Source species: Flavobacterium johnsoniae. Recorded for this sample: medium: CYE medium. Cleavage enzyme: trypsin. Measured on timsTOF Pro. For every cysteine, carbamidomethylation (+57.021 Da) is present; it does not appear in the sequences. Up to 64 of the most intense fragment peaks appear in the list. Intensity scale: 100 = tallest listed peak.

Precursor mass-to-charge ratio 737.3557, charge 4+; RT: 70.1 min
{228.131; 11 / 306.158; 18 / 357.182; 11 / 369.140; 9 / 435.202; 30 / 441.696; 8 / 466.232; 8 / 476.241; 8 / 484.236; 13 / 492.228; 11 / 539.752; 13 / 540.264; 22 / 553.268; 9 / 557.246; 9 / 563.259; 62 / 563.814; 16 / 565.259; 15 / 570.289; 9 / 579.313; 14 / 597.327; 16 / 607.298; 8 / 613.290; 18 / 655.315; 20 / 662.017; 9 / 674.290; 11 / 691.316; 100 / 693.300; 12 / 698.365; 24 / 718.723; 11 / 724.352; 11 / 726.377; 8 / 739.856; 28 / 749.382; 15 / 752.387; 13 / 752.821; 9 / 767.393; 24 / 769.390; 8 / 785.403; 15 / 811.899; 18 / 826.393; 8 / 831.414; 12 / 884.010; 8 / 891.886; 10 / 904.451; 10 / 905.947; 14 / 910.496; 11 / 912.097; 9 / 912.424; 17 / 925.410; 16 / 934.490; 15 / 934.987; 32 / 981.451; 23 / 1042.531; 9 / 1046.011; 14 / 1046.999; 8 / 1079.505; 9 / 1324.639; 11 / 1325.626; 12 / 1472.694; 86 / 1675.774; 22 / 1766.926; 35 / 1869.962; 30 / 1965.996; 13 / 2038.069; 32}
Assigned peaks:
- 306.158: y2
- 435.202: y3
- 539.752: b10^2
- 563.259: y4
- 570.289: y9^2
- 597.327: int. PKEEI
- 613.290: b11^2
- 674.290: y5-NH3
- 691.316: y5
- 811.899: y13^2
- 831.414: b15-NH3^2
- 904.451: b16^2
- 912.097: y23^3
- 912.424: y23^3+i
- 925.410: y7
- 981.451: b9
- 1046.011: b19-H2O^2
- 1324.639: b12
- 1965.996: y16
Candidate sequences: {"VLICHGADDPFVPKEEITSFQQEMR": "90%"}
Chemical formula: C129H200N34O41S2
Mass error: -3.9 ppm
Organism: Flavobacterium johnsoniae
Measured neutral mass: 2945.394 Da